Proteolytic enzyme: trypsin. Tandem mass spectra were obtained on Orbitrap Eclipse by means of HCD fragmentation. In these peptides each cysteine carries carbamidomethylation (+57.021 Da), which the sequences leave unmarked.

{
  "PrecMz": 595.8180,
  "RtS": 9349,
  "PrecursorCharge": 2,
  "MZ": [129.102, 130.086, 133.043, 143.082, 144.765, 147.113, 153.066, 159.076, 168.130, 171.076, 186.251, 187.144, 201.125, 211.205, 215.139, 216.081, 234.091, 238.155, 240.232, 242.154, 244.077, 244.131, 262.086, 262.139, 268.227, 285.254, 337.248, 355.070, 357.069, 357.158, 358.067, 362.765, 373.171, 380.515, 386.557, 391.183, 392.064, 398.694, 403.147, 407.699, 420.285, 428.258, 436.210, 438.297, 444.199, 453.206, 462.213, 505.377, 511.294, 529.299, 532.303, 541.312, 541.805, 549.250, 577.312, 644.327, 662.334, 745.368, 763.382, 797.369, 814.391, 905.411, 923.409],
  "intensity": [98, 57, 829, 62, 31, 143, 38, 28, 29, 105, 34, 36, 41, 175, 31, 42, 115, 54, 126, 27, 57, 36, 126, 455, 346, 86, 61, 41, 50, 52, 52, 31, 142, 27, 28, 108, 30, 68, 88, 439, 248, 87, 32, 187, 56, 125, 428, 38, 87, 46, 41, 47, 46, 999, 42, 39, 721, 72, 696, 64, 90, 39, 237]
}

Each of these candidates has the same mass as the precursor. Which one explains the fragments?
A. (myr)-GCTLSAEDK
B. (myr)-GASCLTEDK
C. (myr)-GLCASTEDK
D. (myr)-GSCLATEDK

A
b and y ions matched: 10 for A, 6 for B, 6 for C and 6 for D.

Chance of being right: 0.90
Labelled peaks: {"129.102": "y1-H2O", "130.086": "y1-NH3", "133.043": "immonium C(cam)", "147.113": "y1", "159.076": "internal SA", "187.144": "internal TL-CO", "201.125": "internal LS", "215.139": "internal TL", "234.091": "internal CT-CO", "240.232": "a1", "244.077": "internal CT-H2O", "244.131": "y2-H2O", "262.086": "internal CT", "262.139": "y2", "268.227": "b1", "373.171": "y3-H2O", "391.183": "y3", "403.147": "internal SAED", "428.258": "b2", "453.206": "y8-H2O 2+", "511.294": "b3-H2O", "529.299": "b3", "549.250": "y5", "644.327": "y6-H2O", "662.334": "y6", "745.368": "y7-H2O", "763.382": "y7", "923.409": "y8"}